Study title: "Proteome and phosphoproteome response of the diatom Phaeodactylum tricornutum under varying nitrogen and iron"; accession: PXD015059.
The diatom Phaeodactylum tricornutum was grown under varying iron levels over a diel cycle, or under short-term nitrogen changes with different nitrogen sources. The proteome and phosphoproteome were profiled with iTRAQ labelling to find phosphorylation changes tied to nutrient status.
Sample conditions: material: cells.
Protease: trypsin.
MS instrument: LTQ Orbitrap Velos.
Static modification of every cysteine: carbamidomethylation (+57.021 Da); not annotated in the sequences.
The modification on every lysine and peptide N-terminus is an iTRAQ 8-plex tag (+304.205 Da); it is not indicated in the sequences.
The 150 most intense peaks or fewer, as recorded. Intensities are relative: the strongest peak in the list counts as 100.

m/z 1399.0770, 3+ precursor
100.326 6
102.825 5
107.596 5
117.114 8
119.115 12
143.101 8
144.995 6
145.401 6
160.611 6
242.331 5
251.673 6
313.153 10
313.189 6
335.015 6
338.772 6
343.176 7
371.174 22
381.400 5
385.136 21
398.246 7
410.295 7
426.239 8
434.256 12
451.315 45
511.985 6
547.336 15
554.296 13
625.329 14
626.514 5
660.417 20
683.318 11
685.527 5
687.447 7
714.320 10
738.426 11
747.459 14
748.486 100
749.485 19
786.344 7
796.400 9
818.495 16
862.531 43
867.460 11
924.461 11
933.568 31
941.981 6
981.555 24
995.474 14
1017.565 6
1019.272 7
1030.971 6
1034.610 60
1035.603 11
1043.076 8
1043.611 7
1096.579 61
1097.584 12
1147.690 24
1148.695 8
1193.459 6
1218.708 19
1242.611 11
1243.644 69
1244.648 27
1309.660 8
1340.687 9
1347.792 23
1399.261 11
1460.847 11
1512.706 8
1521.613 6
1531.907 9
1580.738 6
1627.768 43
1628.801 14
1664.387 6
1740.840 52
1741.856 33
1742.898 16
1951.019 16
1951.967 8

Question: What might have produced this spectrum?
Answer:
1) ELLSAYDFPGDDIPICPGSALQAIEAITANPTVK: 0.99

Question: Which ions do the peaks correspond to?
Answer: {"117.114": "reporter ion", "119.115": "reporter ion", "371.174": "internal PIC", "385.136": "internal PGDD", "434.256": "b1", "451.315": "y1", "547.336": "b2", "660.417": "b3", "747.459": "b4", "748.486": "y4", "749.485": "y4 iso1", "818.495": "b5", "862.531": "y5", "933.568": "y6", "981.555": "b6", "1017.565": "y7-17", "1034.610": "y7", "1043.076": "y18^2", "1096.579": "b7", "1097.584": "b7 iso1", "1147.690": "y8", "1148.695": "y8 iso1", "1218.708": "y9", "1243.644": "b8", "1244.648": "b8 iso1", "1340.687": "b9", "1347.792": "y10", "1460.847": "y11", "1531.907": "y12", "1627.768": "b12", "1740.840": "b13", "1741.856": "b13 iso1", "1951.019": "b15"}